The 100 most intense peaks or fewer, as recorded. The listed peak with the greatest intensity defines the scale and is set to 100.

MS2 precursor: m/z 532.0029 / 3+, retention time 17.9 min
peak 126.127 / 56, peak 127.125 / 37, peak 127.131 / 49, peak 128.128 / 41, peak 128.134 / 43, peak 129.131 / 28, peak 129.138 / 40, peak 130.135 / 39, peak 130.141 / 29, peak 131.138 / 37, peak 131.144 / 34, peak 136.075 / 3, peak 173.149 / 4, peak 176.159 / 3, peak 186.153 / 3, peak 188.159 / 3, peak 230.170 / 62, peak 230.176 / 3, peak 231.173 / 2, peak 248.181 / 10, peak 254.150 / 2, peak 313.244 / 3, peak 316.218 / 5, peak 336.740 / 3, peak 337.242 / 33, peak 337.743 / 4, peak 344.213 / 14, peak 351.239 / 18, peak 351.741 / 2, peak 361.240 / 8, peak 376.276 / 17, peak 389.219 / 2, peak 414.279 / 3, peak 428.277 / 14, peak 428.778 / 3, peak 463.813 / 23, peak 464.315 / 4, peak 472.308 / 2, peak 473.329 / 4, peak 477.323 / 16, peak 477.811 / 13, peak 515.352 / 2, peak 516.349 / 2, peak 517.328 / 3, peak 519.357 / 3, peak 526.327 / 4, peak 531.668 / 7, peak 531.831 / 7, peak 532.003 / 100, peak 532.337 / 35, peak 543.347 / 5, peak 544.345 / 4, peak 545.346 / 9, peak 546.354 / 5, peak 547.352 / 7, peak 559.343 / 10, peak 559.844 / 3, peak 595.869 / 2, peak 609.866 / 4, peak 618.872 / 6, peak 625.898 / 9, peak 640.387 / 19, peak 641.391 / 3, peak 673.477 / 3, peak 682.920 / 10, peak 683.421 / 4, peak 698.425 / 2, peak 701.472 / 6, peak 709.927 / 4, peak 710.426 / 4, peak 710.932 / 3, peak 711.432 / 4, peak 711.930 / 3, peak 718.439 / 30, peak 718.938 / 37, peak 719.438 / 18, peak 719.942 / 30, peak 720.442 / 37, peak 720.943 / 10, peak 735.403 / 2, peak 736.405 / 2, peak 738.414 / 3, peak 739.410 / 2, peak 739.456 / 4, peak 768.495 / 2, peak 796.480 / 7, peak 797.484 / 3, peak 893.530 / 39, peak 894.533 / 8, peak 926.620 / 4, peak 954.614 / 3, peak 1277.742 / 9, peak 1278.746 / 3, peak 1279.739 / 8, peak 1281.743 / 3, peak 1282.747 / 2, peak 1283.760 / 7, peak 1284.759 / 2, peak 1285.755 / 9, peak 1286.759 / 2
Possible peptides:
1) (+229.16)-NK(+229.16)PGVYTK(+229.16) (99%)
Molecular formula: C65[13C]12H127N14[15N]3O18 | Calculated monoisotopic mass: 1592.9859 Da | Precursor error: +0.6 ppm | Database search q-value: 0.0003 | Measured neutral mass: 1592.987 Da
Annotation:
  126.127 reporter ion
  127.125 reporter ion
  127.131 reporter ion
  128.128 reporter ion
  128.134 reporter ion
  129.131 reporter ion
  129.138 reporter ion
  130.135 reporter ion
  130.141 reporter ion
  131.138 reporter ion
  131.144 reporter ion
  136.075 immonium Y
  230.170 cleaved tag
  231.173 cleaved tag 13C
  254.150 PGV internal
  316.218 a(1)
  344.213 b(1)
  351.239 b(2)^2
  351.741 b(2)^2 13C
  376.276 y(1)
  428.277 b(4)^2
  428.778 b(4)^2 13C
  477.323 y(2)
  477.811 b(5)^2
  526.327 prec-17^3
  532.003 prec^3
  532.337 prec^3 13C
  559.343 b(6)^2
  559.844 b(6)^2 13C
  609.866 b(7)^2
  625.898 y(7)^2
  640.387 y(3)
  641.391 y(3) 13C
  673.477 a(2)
  701.472 b(2)
  739.456 y(4)
  796.480 y(5)
  797.484 y(5) 13C
  893.530 y(6)
  894.533 y(6) 13C
  926.620 a(5)
  954.614 b(5)

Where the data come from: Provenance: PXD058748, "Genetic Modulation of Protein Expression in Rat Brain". The specimen is from Rattus norvegicus. Sample details: material: whole brain. Enzymatic digestion was performed using trypsin. Spectra were acquired by HCD fragmentation; the instrument was Orbitrap Fusion.